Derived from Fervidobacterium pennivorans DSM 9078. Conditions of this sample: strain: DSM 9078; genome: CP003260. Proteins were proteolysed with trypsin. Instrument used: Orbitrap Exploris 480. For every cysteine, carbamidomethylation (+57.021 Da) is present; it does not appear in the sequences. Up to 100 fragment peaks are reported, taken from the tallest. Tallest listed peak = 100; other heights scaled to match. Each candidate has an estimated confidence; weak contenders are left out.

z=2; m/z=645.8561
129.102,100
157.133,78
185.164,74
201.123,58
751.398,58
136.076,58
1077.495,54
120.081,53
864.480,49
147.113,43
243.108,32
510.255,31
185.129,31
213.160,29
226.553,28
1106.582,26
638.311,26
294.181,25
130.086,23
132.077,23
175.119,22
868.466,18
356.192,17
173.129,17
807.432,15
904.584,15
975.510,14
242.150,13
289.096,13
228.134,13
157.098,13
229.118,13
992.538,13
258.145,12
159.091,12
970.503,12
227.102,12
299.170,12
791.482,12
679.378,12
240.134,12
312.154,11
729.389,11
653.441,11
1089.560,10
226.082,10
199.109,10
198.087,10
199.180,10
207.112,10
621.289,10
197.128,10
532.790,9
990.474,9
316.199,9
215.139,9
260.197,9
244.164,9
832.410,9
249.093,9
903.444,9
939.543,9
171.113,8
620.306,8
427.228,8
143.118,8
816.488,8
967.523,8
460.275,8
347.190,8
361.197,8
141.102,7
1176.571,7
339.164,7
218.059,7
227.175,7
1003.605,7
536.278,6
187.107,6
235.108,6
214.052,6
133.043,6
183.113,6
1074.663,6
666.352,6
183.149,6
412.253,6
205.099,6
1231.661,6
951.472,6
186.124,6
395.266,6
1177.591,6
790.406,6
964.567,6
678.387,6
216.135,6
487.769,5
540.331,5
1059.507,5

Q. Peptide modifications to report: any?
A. No, there is none to report.

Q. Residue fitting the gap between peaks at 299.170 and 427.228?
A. Spacing 128.058 -> glutamine (Q), residue mass 128.059.

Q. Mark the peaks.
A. y1-H2O (129.102); a2 (157.133); y6 (751.398); immonium F (120.081); y7 (864.480); y1 (147.113); y4 (510.255); b2 (185.129); y9 (1106.582); y5 (638.311); y2 (294.181); y1-NH3 (130.086); int LNQ (356.192); y8-NH3 (975.510); y8 (992.538); b3 (299.170); y9-NH3 (1089.560); y5-NH3 (621.289); y5-H2O (620.306); b4 (427.228); y8-H2O++ (487.769)

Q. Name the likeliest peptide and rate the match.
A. ALNQLLQSEFK
Confidence: high, 99%
Alternative assignments: none

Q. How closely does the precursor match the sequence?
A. Compared with the calculated m/z (645.8563), the error amounts to -0.2 ppm.

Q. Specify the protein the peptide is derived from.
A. NYN domain-containing protein (Ferpe_1981, H9UET6), residues 315 to 325.